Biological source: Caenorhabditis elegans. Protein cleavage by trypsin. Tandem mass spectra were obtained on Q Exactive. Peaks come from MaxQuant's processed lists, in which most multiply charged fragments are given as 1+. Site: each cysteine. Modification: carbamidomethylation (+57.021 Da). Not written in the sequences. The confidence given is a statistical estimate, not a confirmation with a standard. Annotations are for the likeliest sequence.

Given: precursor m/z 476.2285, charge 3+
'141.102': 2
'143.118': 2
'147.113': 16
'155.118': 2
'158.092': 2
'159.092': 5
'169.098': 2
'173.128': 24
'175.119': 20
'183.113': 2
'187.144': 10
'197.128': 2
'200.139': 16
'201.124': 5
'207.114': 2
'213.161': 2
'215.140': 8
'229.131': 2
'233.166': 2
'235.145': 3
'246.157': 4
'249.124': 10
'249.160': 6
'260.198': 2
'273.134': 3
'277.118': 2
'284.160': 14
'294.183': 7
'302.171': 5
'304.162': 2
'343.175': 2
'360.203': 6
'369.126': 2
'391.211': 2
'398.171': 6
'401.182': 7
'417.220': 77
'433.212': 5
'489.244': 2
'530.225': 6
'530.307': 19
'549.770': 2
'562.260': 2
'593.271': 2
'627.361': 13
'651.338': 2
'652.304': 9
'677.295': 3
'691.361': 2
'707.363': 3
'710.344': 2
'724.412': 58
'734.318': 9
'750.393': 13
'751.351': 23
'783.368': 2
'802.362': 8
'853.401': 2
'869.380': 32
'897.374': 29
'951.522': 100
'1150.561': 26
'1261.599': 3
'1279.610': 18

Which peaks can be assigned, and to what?
- y1-NH3, 158.092
- y1, 175.119
- y2-NH3, 229.131
- y2, 246.157
- a2, 249.124
- b2, 277.118
- y3-NH3, 343.175
- y3, 360.203
- internal ERN(+0.98), 401.182
- y4, 417.220
- y8²⁺, 433.212
- internal EERN(+0.98), 530.225
- y5, 530.307
- b4, 562.260
- b5, 677.295
- b6, 734.318
- y7, 750.393
- a7, 869.380
- b7, 897.374
- y10, 1150.561
- y11-H2O, 1261.599
- y11, 1279.610

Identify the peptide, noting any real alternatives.
FEERN(+0.98)GYIGNAR
ID confidence: firm

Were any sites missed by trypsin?
1 (after R4).